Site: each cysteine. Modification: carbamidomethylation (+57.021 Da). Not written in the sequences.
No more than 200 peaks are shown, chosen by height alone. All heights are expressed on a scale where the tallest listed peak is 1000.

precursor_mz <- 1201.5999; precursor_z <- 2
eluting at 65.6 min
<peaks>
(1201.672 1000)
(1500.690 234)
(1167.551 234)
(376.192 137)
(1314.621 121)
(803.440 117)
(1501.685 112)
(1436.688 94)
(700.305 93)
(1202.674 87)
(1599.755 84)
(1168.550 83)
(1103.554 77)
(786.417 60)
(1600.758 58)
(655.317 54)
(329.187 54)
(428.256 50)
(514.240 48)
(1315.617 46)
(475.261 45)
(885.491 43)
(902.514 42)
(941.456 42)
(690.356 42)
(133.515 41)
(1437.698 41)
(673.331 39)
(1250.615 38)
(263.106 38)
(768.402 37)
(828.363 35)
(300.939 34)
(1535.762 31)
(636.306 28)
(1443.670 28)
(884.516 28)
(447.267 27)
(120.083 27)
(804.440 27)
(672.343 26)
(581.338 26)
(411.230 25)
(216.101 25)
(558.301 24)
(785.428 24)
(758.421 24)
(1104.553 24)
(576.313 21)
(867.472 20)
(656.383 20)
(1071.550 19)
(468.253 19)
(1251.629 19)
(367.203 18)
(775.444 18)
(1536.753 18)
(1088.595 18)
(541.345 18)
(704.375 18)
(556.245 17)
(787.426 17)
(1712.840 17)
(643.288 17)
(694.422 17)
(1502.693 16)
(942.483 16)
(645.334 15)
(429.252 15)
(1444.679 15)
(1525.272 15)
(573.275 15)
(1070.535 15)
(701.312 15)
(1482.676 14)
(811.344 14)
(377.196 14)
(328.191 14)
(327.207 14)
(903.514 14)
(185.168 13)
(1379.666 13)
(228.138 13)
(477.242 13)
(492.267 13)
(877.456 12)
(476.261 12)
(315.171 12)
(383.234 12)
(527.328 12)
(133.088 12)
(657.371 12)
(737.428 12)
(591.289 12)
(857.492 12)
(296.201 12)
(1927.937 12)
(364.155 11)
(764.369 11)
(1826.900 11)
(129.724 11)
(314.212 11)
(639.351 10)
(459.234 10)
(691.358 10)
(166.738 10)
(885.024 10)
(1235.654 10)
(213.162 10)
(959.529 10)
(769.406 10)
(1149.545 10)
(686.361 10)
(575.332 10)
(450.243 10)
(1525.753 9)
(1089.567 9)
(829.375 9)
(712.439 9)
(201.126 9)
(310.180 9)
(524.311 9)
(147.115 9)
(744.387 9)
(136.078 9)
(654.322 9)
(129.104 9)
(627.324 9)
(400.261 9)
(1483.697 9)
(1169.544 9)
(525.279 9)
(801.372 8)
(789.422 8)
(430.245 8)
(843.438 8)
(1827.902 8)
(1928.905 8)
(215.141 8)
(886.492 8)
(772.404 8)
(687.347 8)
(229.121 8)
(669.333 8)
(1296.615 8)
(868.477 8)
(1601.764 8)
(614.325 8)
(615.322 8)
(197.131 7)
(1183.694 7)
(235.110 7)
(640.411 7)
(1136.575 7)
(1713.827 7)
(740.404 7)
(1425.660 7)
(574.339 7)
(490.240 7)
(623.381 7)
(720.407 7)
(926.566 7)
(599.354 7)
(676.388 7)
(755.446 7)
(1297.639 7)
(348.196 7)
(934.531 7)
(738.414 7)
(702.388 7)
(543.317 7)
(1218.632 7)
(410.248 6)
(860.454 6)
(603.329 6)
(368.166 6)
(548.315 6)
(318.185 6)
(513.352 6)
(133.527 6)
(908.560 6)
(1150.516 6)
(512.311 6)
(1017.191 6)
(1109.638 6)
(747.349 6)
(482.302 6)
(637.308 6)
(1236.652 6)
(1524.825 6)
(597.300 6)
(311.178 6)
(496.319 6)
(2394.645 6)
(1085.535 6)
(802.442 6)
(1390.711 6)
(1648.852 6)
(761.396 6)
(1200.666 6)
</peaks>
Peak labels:
- 147.115: y1+
- 310.180: y2+
- 367.203: y3+
- 514.240: y4+
- 643.288: y5+
- 700.305: y6+
- 828.363: y7+
- 941.456: y8+
- 1167.551: y10+
- 1314.621: y11+
- 1443.670: y12+
- 1500.690: y13+
- 1599.755: y14+
- 1712.840: y15+
- 1826.900: y16+
- 1927.937: y17+
- 263.106: b2+
- 376.192: b3+
- 475.261: b4+
- 576.313: b5+
- 690.356: b6+
- 803.440: b7+
- 902.514: b8+
- 959.529: b9+
- 1235.654: b11+
- 129.104: y1-H2O+
- 450.243: y4-CH4SO+
- 636.306: y6-CH4SO+
- 764.369: y7-CH4SO+
- 811.344: y7-NH3+
- 877.456: y8-CH4SO+
- 1103.554: y10-CH4SO+
- 1149.545: y10-H2O+
- 1150.516: y10-NH3+
- 1250.615: y11-CH4SO+
- 1296.615: y11-H2O+
- 1379.666: y12-CH4SO+
- 1425.660: y12-H2O+
- 1436.688: y13-CH4SO+
- 1482.676: y13-H2O+
- 1535.762: y14-CH4SO+
- 1648.852: y15-CH4SO+
- 558.301: b5-H2O+
- 672.343: b6-H2O+
- 673.331: b6-NH3+
- 785.428: b7-H2O+
- 786.417: b7-NH3+
- 885.491: b8-NH3+
- 1071.550: b10-NH3+
- 1218.632: b11-NH3+
- 235.110: a2+
- 348.196: a3+
- 447.267: a4+
- 548.315: a5+
- 775.444: a7+
- 185.168: int. LV-CO
- 201.126: int. VT
- 213.162: int. LV
- 216.101: int. TN
- 228.138: int. NL
- 229.121: int. DL
- 296.201: int. LVT-H2O
- 311.178: int. TNL-H2O
- 314.212: int. LVT
- 315.171: int. VTN
- 327.207: int. NLV
- 328.191: int. DLV
- 329.187: int. TNL
- 428.256: int. LVTN
- 468.253: int. PELQ
- 654.322: int. PELQGE
- 120.083: immonium F
- 136.078: immonium Y
- 377.196: b3+ 13C
- 476.261: b4+ 13C
- 637.308: y6-CH4SO+ 13C
- 691.358: b6+ 13C
- 701.312: y6+ 13C
- 787.426: b7-NH3+ 13C
- 804.440: b7+ 13C
- 886.492: b8-NH3+ 13C
- 903.514: b8+ 13C
- 1104.553: y10-CH4SO+ 13C
- 1168.550: y10+ 13C
- 1169.544: y10+ 13C2
- 1236.652: b11+ 13C
- 1251.629: y11-CH4SO+ 13C
- 1315.617: y11+ 13C
- 1437.698: y13-CH4SO+ 13C
- 1444.679: y12+ 13C
- 1501.685: y13+ 13C
- 1502.693: y13+ 13C2
- 1536.753: y14-CH4SO+ 13C
- 1600.758: y14+ 13C
- 1601.764: y14+ 13C2
- 1827.902: y16+ 13C
Call: FDLVTNLVGEFPELQGEM[Oxidation]GYK
Match probability: 99%
Elemental formula: C109H164N24O35S | Theoretical neutral mass: 2401.1512 Da | Cleavages seen: 18 of 20 | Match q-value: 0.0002 | Protein match: Glycine--tRNA ligase beta subunit (glyS, A0A1D2LCX4) | Location: 394-414

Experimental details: Sample details: material: bacterial cells; medium: meat simulation medium; time: exponential growth phase. Digestion: trypsin. Instrument used: Q Exactive HF-X. Fragmentation used: HCD.